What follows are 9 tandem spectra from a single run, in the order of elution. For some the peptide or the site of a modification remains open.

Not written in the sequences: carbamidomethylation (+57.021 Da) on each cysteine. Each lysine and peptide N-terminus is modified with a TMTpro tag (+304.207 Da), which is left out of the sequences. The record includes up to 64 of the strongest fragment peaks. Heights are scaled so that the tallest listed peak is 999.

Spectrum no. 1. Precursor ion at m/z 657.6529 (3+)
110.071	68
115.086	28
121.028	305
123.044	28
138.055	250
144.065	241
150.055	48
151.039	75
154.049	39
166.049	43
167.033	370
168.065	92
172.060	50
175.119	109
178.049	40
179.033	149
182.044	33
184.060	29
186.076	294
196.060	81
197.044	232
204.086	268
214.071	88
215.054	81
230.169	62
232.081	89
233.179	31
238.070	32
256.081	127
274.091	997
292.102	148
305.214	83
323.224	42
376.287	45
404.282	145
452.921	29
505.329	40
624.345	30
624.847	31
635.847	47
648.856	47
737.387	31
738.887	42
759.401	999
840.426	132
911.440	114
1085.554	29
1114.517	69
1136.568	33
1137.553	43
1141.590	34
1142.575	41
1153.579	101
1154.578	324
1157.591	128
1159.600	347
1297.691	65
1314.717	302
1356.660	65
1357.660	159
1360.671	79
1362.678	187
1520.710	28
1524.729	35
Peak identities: nothing assigned
Possible sequences: unknown

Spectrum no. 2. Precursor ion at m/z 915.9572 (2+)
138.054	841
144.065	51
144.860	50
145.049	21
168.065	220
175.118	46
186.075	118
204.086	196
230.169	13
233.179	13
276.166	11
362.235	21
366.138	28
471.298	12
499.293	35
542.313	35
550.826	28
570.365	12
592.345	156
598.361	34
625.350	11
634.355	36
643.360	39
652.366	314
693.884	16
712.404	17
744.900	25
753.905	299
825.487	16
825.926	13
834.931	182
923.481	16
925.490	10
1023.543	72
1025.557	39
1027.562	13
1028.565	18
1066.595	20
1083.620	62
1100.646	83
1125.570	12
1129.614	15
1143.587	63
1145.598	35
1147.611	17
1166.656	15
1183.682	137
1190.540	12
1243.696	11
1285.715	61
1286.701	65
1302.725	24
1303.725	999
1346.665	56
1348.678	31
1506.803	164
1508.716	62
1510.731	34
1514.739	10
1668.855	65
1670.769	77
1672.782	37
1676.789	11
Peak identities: 138.054 = oxonium HexNAc fragment, 144.065 = oxonium HexNAc fragment, 168.065 = oxonium HexNAc-2H2O, 175.118 = y(1), 186.075 = oxonium HexNAc-H2O, 204.086 = oxonium HexNAc, 276.166 = y(2), 362.235 = b(1), 366.138 = oxonium HexHexNAc, 471.298 = a(2), 499.293 = b(2), 550.826 = Y0++, 570.365 = a(3), 598.361 = b(3), 652.366 = Y1++, 712.404 = b(4), 753.905 = Y2++, 825.487 = b(5), 834.931 = Y3++, 1100.646 = Y0, 1303.725 = Y1, 1506.803 = Y2, 1668.855 = Y3
Possible sequences:
1. GHVN[Glycan:HexNAc2Hex2]ITR (highly likely)

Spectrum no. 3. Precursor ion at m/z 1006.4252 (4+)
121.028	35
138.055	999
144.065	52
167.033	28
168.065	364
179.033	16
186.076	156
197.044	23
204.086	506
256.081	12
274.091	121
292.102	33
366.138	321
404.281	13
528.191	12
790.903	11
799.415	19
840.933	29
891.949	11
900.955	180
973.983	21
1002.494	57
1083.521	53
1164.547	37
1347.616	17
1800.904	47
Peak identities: nothing assigned
Possible sequences: unassigned

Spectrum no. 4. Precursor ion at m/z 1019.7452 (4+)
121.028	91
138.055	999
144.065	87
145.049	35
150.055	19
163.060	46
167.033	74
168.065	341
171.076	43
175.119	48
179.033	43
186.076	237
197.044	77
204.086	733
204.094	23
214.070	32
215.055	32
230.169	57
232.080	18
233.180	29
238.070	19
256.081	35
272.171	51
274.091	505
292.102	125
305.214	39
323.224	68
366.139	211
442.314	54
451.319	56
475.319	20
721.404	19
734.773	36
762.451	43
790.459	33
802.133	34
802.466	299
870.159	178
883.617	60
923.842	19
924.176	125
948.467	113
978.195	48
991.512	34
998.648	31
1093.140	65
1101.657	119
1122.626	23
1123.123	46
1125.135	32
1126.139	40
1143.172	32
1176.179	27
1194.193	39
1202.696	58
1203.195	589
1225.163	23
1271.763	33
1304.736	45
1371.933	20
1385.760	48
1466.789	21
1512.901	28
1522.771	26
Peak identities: 138.055 = oxonium HexNAc fragment, 144.065 = oxonium HexNAc fragment, 168.065 = oxonium HexNAc-2H2O, 186.076 = oxonium HexNAc-H2O, 204.086 = oxonium HexNAc, 274.091 = oxonium NeuAc-H2O, 292.102 = oxonium NeuAc, 305.214 = cleaved tag, 366.139 = oxonium HexHexNAc, 442.314 = y(2)++, 451.319 = y(1), 734.773 = Y0+++, 802.466 = Y1+++, 870.159 = Y2+++, 883.617 = y(2), 924.176 = Y3+++, 978.195 = Y4+++, 998.648 = y(3), 1101.657 = Y0++, 1203.195 = Y1++, 1271.763 = y(5), 1304.736 = Y2++, 1385.760 = Y3++, 1466.789 = Y4++, 1512.901 = y(7)
Possible sequences:
1. N[Glycan:HexNAc3Hex6NeuAc1]VTAQICIDKK at M+1 (highly likely)

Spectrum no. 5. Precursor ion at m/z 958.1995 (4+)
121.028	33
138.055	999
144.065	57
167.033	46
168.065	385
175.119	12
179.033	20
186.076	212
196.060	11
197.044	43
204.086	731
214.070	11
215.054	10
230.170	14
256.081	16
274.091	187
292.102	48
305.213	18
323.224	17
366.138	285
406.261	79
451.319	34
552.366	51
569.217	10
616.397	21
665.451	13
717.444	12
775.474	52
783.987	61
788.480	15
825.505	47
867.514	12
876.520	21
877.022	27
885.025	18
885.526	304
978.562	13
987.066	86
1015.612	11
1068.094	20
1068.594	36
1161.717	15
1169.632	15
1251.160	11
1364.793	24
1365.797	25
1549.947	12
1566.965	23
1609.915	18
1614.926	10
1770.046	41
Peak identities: 138.055 = oxonium HexNAc fragment, 144.065 = oxonium HexNAc fragment, 168.065 = oxonium HexNAc-2H2O, 186.076 = oxonium HexNAc-H2O, 204.086 = oxonium HexNAc, 274.091 = oxonium NeuAc-H2O, 292.102 = oxonium NeuAc, 305.213 = cleaved tag, 366.138 = oxonium HexHexNAc, 406.261 = b(1), 451.319 = y(1), 552.366 = y(2), 616.397 = b(3), 665.451 = y(3), 717.444 = b(4), 783.987 = Y0++, 788.480 = b(5), 885.526 = Y1++, 987.066 = Y2++, 1015.612 = b(7), 1068.094 = Y3++, 1068.594 = Y3++ iso1, 1161.717 = y(8), 1566.965 = Y0, 1770.046 = Y1
Possible sequences:
1. TPLTANITK, glycosylated (about 2263 Da of glycan, composition uncertain) (highly likely)

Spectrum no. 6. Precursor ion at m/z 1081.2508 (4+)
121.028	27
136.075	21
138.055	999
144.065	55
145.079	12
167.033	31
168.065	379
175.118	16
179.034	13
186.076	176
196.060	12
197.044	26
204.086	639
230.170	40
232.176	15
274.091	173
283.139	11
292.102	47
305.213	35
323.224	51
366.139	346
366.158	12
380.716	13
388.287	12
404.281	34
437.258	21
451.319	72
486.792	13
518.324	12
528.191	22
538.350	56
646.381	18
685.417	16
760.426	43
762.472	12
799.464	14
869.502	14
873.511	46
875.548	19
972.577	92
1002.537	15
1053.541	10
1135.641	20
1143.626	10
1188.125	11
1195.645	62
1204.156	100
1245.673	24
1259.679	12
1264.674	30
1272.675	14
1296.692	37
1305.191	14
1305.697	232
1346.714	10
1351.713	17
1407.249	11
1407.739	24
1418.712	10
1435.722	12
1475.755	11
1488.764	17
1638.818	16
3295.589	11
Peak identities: 136.075 = imm(Y), 138.055 = oxonium HexNAc fragment, 144.065 = oxonium HexNAc fragment, 168.065 = oxonium HexNAc-2H2O, 186.076 = oxonium HexNAc-H2O, 204.086 = oxonium HexNAc, 274.091 = oxonium NeuAc-H2O, 292.102 = oxonium NeuAc, 305.213 = cleaved tag, 366.139 = oxonium HexHexNAc, 404.281 = b(1), 451.319 = y(1), 518.324 = b(2), 528.191 = oxonium Hex2HexNAc, 538.350 = y(2), 646.381 = b(3), 685.417 = y(3), 760.426 = b(4), 799.464 = y(4), 873.511 = b(5), 972.577 = b(6), 1135.641 = b(7), 1143.626 = y(8), 1204.156 = Y0++, 1264.674 = b(8), 1272.675 = y(9), 1305.697 = Y1++, 1351.713 = b(9), 1418.712 = y(10)-NH3, 1435.722 = y(10)
Possible sequences:
1. VNQNLVYESGSLN[Glycan:HexNAc4Hex5NeuAc1]FSK at M+1 (highly likely)

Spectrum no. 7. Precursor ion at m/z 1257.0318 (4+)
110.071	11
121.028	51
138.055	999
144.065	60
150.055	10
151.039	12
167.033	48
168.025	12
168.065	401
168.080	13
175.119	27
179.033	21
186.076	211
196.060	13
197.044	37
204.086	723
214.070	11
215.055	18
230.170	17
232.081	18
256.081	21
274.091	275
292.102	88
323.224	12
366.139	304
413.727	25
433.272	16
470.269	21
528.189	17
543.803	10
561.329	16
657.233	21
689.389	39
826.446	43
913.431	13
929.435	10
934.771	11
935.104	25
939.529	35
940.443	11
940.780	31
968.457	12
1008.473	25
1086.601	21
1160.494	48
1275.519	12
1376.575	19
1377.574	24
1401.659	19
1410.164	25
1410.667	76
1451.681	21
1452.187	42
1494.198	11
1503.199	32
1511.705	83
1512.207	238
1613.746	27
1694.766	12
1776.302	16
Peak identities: nothing assigned
Possible sequences: unidentified

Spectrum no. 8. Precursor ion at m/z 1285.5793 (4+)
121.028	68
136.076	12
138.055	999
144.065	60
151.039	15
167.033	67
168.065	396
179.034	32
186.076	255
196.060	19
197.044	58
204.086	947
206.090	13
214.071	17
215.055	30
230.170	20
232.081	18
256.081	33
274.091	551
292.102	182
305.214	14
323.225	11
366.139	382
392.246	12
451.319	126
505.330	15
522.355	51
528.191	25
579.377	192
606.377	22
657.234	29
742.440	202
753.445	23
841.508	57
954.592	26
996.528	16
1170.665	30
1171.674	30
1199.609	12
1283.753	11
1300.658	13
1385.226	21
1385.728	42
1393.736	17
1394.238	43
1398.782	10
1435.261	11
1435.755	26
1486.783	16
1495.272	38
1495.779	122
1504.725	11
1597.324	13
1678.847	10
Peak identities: 136.076 = imm(Y), 138.055 = oxonium HexNAc fragment, 144.065 = oxonium HexNAc fragment, 168.065 = oxonium HexNAc-2H2O, 186.076 = oxonium HexNAc-H2O, 204.086 = oxonium HexNAc, 305.214 = cleaved tag, 366.139 = oxonium HexHexNAc, 392.246 = b(1), 451.319 = y(1), 505.330 = b(2), 522.355 = y(2), 528.191 = oxonium Hex2HexNAc, 579.377 = y(3), 606.377 = b(3), 742.440 = y(4), 753.445 = b(4), 841.508 = y(5), 954.592 = y(6), 996.528 = b(6), 1170.665 = y(8), 1171.674 = y(8) iso1, 1283.753 = y(9), 1393.736 = Y0++, 1394.238 = Y0++ iso1, 1398.782 = y(10), 1495.272 = Y1++, 1495.779 = Y1++ iso1
Possible sequences:
1. SLTFNETYQDISELVYGAK with an N-glycan of about 2353 Da, composition not settled (highly likely)

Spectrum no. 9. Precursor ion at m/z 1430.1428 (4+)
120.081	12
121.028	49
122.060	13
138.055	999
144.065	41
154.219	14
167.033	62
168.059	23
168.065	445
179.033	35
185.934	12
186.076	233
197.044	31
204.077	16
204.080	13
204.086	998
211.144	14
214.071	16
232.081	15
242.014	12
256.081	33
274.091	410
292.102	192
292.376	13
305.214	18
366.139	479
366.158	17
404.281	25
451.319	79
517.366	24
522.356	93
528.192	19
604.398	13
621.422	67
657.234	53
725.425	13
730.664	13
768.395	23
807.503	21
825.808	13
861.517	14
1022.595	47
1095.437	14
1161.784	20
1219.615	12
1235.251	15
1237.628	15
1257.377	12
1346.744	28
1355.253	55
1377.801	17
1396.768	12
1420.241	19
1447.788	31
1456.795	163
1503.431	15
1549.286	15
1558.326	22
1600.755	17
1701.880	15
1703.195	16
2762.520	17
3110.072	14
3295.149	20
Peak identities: 138.055 = oxonium HexNAc fragment, 144.065 = oxonium HexNAc fragment, 168.065 = oxonium HexNAc-2H2O, 186.076 = oxonium HexNAc-H2O, 204.086 = oxonium HexNAc, 274.091 = oxonium NeuAc-H2O, 292.102 = oxonium NeuAc, 305.214 = cleaved tag, 366.139 = oxonium HexHexNAc, 404.281 = b(1), 451.319 = y(1), 517.366 = b(2), 522.356 = y(2), 528.192 = oxonium Hex2HexNAc, 604.398 = b(3), 621.422 = y(3), 657.234 = oxonium HexHexNAcNeuAc, 807.503 = y(4), 1022.595 = y(6), 1219.615 = b(9), 1355.253 = Y0++, 1377.801 = y(9), 1456.795 = Y1++, 1558.326 = Y2++
Possible sequences:
1. VLSNNSDANLELINTWVAK plus an N-glycan near 3008 Da; its composition is open (highly likely)

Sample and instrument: Sample source (organism): Homo sapiens. Proteolysis was carried out with trypsin. How were the spectra acquired? On Orbitrap Exploris 480, using HCD.